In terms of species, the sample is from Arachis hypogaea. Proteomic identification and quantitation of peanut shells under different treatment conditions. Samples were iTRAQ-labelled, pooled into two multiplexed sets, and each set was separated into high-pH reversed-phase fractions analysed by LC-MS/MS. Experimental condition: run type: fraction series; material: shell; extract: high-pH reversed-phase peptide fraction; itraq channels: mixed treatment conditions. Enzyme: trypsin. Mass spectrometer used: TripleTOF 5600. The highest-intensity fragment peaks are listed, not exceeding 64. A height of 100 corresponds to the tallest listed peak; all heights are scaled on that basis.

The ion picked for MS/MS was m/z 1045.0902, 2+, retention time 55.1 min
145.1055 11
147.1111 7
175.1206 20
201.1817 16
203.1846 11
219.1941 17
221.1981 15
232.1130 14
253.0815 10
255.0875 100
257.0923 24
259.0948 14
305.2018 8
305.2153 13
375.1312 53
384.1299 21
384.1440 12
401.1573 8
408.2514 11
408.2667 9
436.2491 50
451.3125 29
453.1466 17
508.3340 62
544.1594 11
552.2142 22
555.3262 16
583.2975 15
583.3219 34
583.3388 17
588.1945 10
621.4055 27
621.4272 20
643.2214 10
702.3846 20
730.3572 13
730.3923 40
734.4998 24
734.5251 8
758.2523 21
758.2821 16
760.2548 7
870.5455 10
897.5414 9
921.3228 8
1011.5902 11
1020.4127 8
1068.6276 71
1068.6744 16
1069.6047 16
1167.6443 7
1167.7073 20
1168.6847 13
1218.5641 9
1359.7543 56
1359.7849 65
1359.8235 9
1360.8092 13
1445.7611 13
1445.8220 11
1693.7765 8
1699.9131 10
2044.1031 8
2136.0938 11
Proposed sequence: (+304.21)-MFFPYTQAGLLLVER
Confidence: high, 90%
Competing matches: none found
Modified residues: an iTRAQ 8-plex tag on the N-terminus | Monoisotopic mass: 2088.1385 Da | Matched intensity: 21% | Backbone bonds with an ion: 5 of 14 | Measured neutral mass: 2088.166 Da
Fragment ions:
145.1055 11 ?
147.1111 7 ?
175.1206 20 y1
201.1817 16 ?
203.1846 11 ?
219.1941 17 ?
221.1981 15 ?
232.1130 14 ?
253.0815 10 ?
255.0875 100 ?
257.0923 24 ?
259.0948 14 ?
305.2018 8 ?
305.2153 13 tag ion
375.1312 53 ?
384.1299 21 ?
384.1440 12 ?
401.1573 8 ?
408.2514 11 a1
408.2667 9 ?
436.2491 50 b1
451.3125 29 ?
453.1466 17 ?
508.3340 62 ?
544.1594 11 ?
552.2142 22 ?
555.3262 16 a2
583.2975 15 ?
583.3219 34 b2
583.3388 17 ?
588.1945 10 ?
621.4055 27 ?
621.4272 20 ?
643.2214 10 ?
702.3846 20 a3
730.3572 13 ?
730.3923 40 b3
734.4998 24 ?
734.5251 8 ?
758.2523 21 ?
758.2821 16 ?
760.2548 7 ?
870.5455 10 y8
897.5414 9 ?
921.3228 8 ?
1011.5902 11 ?
1020.4127 8 ?
1068.6276 71 ?
1068.6744 16 ?
1069.6047 16 ?
1167.6443 7 ?
1167.7073 20 ?
1168.6847 13 ?
1218.5641 9 ?
1359.7543 56 y12
1359.7849 65 ?
1359.8235 9 ?
1360.8092 13 ?
1445.7611 13 ?
1445.8220 11 ?
1693.7765 8 ?
1699.9131 10 ?
2044.1031 8 ?
2136.0938 11 ?